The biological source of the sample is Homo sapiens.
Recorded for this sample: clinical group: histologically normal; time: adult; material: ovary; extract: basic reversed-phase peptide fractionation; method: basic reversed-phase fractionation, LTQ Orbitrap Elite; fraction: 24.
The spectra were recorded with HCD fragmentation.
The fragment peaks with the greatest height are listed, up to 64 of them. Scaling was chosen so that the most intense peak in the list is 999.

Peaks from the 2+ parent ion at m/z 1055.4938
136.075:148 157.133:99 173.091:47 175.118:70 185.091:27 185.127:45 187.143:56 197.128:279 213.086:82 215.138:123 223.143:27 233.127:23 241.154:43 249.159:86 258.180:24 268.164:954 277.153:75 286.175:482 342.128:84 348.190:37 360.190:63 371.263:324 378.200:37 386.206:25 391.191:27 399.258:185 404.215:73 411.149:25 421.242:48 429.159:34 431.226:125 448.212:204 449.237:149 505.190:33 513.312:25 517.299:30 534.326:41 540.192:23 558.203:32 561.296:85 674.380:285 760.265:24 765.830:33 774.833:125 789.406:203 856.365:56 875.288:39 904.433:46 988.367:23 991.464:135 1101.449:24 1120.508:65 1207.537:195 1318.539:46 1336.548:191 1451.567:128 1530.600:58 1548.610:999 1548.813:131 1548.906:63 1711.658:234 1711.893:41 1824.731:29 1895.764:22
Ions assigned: [(136.075, "imm. Y"), (157.133, "AI-CO internal"), (173.091, "TA internal"), (175.118, "y1"), (185.091, "PD-CO internal"), (185.127, "AI internal"), (187.143, "a2"), (197.128, "b2-H2O"), (213.086, "PD internal"), (215.138, "b2"), (249.159, "IY-CO internal"), (258.180, "a3"), (268.164, "b3-H2O"), (277.153, "IY internal"), (286.175, "b3"), (342.128, "PDE internal"), (348.190, "AIY internal"), (371.263, "a4"), (391.191, "y3"), (399.258, "b4"), (429.159, "PDES internal"), (448.212, "y4"), (449.237, "TAIY internal"), (505.190, "YPDE internal"), (558.203, "PDESE internal"), (561.296, "y5"), (674.380, "y6"), (765.830, "y14-H2O^2+"), (774.833, "y14^2+"), (789.406, "y7"), (856.365, "y15^2+"), (904.433, "y8"), (991.464, "y9"), (1120.508, "y10"), (1207.537, "y11")]
Likeliest peptide: ITAIYPDESESDDLIGSER
Confidence: secure
Lower-ranked matches: none close
Modified residues: none | Formula: C89H140N22O37 | Calculated mass: 2108.9750 Da | Mass error: -0.9 ppm | Intensity explained: 65% | Cleavages seen: 14 of 18 | Source protein: Collagen alpha-1(XII) chain (COL12A1, Q99715) | Residues: 1724-1742 | Organism: Homo sapiens | Order not fixed by the main ion series: I1-T2, P6-E8, S17-E18